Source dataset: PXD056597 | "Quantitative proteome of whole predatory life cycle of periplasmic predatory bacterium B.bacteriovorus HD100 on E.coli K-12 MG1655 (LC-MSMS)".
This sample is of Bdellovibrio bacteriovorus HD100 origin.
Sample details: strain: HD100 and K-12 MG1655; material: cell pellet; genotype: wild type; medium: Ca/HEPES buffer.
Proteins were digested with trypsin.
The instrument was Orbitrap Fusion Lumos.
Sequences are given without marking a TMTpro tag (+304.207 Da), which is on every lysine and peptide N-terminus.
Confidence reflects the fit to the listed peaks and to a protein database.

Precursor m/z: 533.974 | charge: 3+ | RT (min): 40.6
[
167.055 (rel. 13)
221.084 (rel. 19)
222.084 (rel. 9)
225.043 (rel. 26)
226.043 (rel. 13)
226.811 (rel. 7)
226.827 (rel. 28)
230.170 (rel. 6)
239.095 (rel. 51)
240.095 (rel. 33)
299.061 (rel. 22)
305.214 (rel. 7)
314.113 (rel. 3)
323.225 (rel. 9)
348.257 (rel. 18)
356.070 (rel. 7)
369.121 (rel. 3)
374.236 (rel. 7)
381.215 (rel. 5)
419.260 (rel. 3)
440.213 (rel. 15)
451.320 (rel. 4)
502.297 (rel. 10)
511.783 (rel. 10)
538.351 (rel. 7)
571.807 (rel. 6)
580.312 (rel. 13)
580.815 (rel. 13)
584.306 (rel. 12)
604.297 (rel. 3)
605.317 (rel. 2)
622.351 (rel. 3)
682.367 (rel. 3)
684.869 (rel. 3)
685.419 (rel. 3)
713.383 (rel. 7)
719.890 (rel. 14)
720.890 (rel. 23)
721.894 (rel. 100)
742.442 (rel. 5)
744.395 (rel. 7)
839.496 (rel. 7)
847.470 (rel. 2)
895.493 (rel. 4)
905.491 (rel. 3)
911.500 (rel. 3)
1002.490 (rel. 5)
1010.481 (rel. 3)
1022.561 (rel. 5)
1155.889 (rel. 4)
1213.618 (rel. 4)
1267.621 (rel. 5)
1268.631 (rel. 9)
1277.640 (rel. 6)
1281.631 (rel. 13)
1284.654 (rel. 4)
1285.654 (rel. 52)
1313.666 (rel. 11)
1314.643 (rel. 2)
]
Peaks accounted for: 451.320 is y1, 538.351 is y2, 685.419 is y3, 742.442 is y4, 839.496 is y5, 419.260 is b1, 605.317 is b3, 381.215 is b4^2+, 744.395 is b4-NH3, 305.214 is whole tag
Peptide matches: {"NEGRPGFSK": "90%"}
Bond coverage: 7 of 8 | Organism: Bdellovibrio bacteriovorus | Neutral mass: 1598.900 Da | Order not fixed by the main ion series: E2-G3